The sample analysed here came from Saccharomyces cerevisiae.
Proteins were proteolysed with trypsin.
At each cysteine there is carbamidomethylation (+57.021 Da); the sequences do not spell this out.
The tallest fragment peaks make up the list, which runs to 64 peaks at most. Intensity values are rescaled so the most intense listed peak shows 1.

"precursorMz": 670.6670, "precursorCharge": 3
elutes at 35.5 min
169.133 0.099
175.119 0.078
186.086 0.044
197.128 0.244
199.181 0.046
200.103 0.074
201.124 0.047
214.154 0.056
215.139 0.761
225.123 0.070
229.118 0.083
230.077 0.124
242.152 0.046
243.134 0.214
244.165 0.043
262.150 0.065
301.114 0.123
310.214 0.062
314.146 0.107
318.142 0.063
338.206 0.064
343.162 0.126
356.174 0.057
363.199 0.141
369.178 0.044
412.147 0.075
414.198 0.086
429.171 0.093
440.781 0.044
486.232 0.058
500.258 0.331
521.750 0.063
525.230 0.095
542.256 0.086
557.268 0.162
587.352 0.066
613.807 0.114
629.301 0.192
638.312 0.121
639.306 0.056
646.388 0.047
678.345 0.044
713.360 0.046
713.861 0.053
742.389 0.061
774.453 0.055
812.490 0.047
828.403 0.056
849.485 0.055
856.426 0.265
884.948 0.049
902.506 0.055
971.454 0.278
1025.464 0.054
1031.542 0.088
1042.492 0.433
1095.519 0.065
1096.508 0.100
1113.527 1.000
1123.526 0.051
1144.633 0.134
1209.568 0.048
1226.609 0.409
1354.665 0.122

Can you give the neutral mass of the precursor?
2008.979 Da, from (m/z − 1.00728) × 3.

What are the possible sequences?
EIIDNAQIAADNLEHTSR
Assignment confidence: near certain
Close rivals: none close

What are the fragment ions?
mz,ion
175.119,y1
186.086,internal NA
200.103,internal AQ
201.124,internal ID-CO
214.154,internal QI-CO
215.139,a2
225.123,b2-H2O
229.118,internal ID
230.077,internal DN
242.152,internal QI
243.134,b2
262.150,y2
301.114,internal DNA
314.146,internal NAQ
338.206,b3-H2O
343.162,internal IDN
363.199,y3
414.198,internal IDNA
429.171,internal DNAQ
486.232,y8^2
500.258,y4
521.750,y9^2
557.268,y10^2
613.807,y11^2
629.301,y5
638.312,b6-H2O
639.306,b6-NH3
713.360,y13^2
713.861,y13^2 M+1
742.389,y6
856.426,y7
971.454,y8
1025.464,y9-NH3
1042.492,y9
1095.519,y10-H2O
1096.508,y10-NH3
1113.527,y10
1226.609,y11
1354.665,y12